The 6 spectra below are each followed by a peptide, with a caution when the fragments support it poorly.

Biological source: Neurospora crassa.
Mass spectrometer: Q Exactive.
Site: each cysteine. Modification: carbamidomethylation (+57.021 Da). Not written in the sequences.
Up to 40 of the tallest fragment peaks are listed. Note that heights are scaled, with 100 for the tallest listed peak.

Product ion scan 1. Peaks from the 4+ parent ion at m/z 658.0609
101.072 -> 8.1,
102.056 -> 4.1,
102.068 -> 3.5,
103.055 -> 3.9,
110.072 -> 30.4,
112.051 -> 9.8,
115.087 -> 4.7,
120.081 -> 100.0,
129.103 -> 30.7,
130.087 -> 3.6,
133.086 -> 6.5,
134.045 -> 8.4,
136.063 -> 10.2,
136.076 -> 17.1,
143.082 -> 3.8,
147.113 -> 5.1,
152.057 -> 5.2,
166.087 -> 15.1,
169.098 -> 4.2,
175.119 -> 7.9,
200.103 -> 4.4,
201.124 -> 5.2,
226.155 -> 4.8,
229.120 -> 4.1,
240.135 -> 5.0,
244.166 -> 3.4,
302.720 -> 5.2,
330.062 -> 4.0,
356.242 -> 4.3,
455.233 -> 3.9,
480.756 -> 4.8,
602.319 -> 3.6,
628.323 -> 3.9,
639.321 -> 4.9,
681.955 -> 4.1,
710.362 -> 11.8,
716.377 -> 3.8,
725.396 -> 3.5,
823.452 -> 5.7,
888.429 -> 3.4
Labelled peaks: none
Sequence: no peptide assigned

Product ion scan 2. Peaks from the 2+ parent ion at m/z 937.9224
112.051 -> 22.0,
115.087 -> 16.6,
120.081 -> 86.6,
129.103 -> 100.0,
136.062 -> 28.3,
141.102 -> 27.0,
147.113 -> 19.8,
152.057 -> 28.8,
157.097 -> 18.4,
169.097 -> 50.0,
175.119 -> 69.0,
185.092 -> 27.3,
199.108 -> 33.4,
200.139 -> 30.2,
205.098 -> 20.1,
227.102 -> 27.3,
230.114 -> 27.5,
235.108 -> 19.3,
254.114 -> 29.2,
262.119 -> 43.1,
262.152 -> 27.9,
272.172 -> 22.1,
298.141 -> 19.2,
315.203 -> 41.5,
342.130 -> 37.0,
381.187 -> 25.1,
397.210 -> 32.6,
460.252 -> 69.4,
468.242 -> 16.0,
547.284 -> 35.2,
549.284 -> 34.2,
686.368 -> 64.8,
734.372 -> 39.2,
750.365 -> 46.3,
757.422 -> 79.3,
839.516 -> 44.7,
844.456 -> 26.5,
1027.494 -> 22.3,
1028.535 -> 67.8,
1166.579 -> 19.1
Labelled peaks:
- imm F, 120.08
- y1, 175.12
- b2, 205.10
- b3, 262.12
- y2, 262.15
- y4, 460.25
- y5, 547.28
- y11-H3PO4++, 549.28
- y7, 757.42
- y8, 844.46
- y10, 1028.54
Sequence: FGGFSPSS(ph)PSSPLSPTSR
Est. probability: 60%
Other contenders: FGGFS(ph)PSSPSSPLSPTSR - 30%; FGGFSPS(ph)SPSSPLSPTSR - 5%
The site of the modification is ambiguous.

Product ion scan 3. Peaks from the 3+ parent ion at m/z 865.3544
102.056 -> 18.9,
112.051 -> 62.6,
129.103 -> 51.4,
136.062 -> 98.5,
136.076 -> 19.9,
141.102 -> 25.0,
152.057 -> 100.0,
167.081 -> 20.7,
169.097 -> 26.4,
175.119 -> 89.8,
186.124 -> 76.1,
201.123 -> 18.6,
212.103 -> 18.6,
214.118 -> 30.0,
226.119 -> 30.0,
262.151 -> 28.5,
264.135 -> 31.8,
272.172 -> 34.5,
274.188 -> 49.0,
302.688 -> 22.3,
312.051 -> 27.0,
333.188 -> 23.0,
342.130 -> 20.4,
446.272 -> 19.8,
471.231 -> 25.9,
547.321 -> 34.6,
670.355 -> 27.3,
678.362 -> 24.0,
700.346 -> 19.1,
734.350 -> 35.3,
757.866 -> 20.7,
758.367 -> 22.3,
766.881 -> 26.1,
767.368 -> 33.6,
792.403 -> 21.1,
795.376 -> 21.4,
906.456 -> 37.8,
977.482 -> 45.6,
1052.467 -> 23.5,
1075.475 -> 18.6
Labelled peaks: none
Sequence: no reliable match

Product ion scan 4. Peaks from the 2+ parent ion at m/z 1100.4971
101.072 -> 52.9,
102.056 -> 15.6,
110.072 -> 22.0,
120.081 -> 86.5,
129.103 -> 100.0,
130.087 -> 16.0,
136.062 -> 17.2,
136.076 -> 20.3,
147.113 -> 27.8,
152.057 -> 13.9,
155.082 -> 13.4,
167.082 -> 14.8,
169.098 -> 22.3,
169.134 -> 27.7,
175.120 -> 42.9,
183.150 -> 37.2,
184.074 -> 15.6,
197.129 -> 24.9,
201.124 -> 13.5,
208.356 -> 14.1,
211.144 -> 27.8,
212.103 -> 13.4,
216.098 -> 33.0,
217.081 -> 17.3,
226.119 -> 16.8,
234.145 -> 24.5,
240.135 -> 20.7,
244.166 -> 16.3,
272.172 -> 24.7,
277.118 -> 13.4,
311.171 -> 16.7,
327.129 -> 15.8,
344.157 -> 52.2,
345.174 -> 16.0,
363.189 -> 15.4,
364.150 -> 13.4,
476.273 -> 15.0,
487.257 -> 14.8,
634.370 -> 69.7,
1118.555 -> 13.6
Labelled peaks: none
Sequence: no reliable match

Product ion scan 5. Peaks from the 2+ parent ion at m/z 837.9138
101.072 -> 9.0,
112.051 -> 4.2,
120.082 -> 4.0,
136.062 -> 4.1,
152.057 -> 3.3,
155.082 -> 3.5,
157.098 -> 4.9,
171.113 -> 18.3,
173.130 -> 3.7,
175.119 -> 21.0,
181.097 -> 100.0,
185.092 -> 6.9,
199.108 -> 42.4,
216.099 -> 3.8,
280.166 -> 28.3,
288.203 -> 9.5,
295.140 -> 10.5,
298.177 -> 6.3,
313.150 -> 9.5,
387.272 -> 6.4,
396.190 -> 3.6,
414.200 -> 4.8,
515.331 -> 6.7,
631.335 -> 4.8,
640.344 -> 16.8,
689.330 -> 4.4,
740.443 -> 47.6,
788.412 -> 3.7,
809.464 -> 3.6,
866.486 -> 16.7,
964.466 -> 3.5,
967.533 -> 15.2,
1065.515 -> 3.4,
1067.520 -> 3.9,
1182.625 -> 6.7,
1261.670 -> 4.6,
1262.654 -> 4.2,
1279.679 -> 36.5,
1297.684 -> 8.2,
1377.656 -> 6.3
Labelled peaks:
- imm Q, 101.07
- int. PS-CO, 157.10
- a2, 171.11
- y1, 175.12
- b2-H2O, 181.10
- int. PS, 185.09
- b2, 199.11
- int. SQ, 216.10
- b3-H2O, 280.17
- y2, 288.20
- int. PSQ-H2O, 295.14
- b3, 298.18
- int. PSQ, 313.15
- y3, 387.27
- int. PSQT, 414.20
- y4, 515.33
- y12-H3PO4++, 640.34
- y12++, 689.33
- y6, 740.44
- y7-H3PO4, 809.46
- y8-H3PO4, 866.49
- y8, 964.47
- y9-H3PO4, 967.53
- y9, 1065.52
- y11-H3PO4, 1182.63
- y12-H3PO4, 1279.68
- y12, 1377.66
Sequence: PTVPSQTGS(ph)PQQVIR
Est. probability: 99%
Cleavages seen: 9 of 14

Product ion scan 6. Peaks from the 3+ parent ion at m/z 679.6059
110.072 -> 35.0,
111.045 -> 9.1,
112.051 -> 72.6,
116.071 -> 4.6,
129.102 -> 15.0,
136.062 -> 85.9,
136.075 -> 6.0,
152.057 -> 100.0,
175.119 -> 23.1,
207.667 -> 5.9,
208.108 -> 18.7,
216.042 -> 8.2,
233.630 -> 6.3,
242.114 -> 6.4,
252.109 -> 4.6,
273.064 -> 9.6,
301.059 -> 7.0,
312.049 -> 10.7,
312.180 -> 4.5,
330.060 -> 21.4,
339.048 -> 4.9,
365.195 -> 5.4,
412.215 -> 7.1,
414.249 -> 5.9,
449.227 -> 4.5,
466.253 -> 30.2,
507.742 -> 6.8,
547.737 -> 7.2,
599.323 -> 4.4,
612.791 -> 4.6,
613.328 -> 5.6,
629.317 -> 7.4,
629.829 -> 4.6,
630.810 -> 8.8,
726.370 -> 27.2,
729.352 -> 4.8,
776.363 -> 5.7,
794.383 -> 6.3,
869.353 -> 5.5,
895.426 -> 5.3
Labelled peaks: none
Sequence: unknown